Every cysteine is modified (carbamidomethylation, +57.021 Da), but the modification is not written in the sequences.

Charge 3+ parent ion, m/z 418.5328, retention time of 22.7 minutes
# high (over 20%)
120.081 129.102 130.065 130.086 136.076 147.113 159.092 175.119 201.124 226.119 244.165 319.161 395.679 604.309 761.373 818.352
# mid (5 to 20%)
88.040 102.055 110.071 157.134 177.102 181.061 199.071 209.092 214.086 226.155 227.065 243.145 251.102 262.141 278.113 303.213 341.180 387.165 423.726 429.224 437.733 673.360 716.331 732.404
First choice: EDYNKWVGDK - almost certain, 99%
Mods: none
Cleavages seen: 6 of 9
Protein match: Ribosome maturation protein SDO1/SBDS N-terminal domain-containing protein (SMACR_04847, A5AC82)
Residues: 27-36
Species: Sordaria macrospora
Order not fixed by the main ion series: E1-Y3, W6-V7
Marked peaks:
88.040	Imm-D
102.055	a(1)+
129.102	y(1)-H2O+
130.086	y(1)-NH3+
136.076	Imm-Y
147.113	y(1)+
159.092	Imm-W
227.065	b(2)-H2O+
243.145	int NK
262.141	y(2)+
278.113	int YN
319.161	y(3)+
423.726	y(7)++
429.224	int NKW
604.309	y(5)+
732.404	y(6)+
818.352	b(6)-H2O+

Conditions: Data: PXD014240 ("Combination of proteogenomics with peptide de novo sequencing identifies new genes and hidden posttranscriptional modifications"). The sample was prepared from Sordaria macrospora. Sample details: strain: R19027 (wild type); genotype: wild type; genome: PRJNA391581; material: mycelium; time: 7 days; medium: BMM liquid medium; method: trypsin digestion, pH 8. The digest was prepared with trypsin.